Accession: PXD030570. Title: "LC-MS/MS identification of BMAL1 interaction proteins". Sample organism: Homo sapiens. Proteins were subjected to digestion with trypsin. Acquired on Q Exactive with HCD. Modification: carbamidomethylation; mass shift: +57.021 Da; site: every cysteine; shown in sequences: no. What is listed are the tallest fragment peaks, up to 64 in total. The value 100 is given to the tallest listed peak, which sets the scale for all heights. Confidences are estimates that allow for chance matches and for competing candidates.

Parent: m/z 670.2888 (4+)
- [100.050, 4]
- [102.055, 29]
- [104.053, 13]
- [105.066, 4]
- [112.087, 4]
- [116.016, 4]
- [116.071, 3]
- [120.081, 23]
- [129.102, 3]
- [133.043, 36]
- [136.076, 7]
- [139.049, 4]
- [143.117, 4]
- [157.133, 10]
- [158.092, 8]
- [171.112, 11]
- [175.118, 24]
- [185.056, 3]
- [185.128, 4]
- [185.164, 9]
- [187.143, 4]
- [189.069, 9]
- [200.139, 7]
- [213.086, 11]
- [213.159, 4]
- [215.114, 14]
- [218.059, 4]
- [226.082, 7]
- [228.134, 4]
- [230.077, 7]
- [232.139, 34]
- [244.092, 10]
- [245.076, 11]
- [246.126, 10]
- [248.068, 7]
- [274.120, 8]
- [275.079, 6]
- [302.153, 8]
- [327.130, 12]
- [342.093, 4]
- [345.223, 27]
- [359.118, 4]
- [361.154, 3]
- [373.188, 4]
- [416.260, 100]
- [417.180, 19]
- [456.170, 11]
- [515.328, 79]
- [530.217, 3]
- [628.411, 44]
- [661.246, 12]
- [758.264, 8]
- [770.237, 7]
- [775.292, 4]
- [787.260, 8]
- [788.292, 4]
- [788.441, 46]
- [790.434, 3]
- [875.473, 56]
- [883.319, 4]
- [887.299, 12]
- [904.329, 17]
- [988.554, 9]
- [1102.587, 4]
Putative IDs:
- MGLDEDNEPDNEGCNLSCLVAIGR: highly likely
Modifications: only the fixed ones; Matched intensity: 89%; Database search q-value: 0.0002; Order not fixed by the main ion series: M1-G2, E5-D6, P9-N15
Annotation: 102.055 [E immonium]; 104.053 [M immonium]; 112.087 [R-17 immonium]; 133.043 [C(cam) immonium]; 143.117 [internal GL-28]; 157.133 [internal AI-28]; 158.092 [y1-17]; 171.112 [internal GL]; 175.118 [y1]; 185.128 [internal AI]; 185.164 [internal LV-28]; 189.069 [b2]; 200.139 [internal NL-28]; 213.086 [internal PD]; 213.159 [internal LV]; 215.114 [y2-17]; 218.059 [internal GC]; 226.082 [internal NE-18]; 228.134 [internal NL]; 230.077 [internal DN]; 232.139 [y2]; 244.092 [internal NE]; 245.076 [internal DE]; 246.126 [internal CL-28]; 248.068 [internal SC]; 274.120 [internal CL]; 275.079 [internal CN]; 302.153 [b3]; 327.130 [internal PDN]; 345.223 [y3]; 359.118 [internal EDN]; 361.154 [internal LSC]; 373.188 [internal CLV]; 416.260 [y4]; 417.180 [b4]; 456.170 [internal DNEP]; 515.328 [y5]; 628.411 [y6]; 661.246 [b6]; 758.264 [b7-17]; 775.292 [b7]; 788.441 [y7]; 875.473 [y8]; 887.299 [b8-17]; 904.329 [b8]; 988.554 [y9]